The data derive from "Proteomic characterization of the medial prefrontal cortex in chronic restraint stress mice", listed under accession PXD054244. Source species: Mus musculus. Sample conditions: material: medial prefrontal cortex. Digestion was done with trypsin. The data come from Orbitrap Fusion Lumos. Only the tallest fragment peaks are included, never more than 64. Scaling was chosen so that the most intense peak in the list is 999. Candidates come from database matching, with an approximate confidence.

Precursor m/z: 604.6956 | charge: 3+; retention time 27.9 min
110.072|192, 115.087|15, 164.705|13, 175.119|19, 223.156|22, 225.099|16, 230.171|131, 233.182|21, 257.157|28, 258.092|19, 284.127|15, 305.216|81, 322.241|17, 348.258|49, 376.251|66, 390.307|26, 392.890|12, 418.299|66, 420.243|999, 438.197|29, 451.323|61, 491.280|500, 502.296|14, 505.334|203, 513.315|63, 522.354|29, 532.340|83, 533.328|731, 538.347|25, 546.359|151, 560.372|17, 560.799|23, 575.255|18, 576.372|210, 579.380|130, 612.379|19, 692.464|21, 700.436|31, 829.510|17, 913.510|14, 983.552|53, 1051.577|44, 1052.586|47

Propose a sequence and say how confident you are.
[+304.2071]-LQPGPADHIGAK[+304.2071] (secure, 99%)

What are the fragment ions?
imm(H) (110.072) | internal-PAD (284.127) | tag ion (305.216) | a(1) (390.307) | b(1) (418.299) | internal-PGPAD (438.197) | y(1) (451.323) | y(2)-NH3 (505.334) | y(2) (522.354) | b(2) (546.359) | b(8)++ (560.799) | internal-PGPADH (575.255) | y(3) (579.380) | y(4) (692.464) | b(4) (700.436) | y(5) (829.510) | b(7) (983.552)

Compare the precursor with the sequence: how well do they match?
The theoretical value, m/z 604.6923, yields a relative error of +5.5 ppm.

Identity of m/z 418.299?
m/z 418.299 is assigned as b(1), that is, the first residue (L), charge 1+.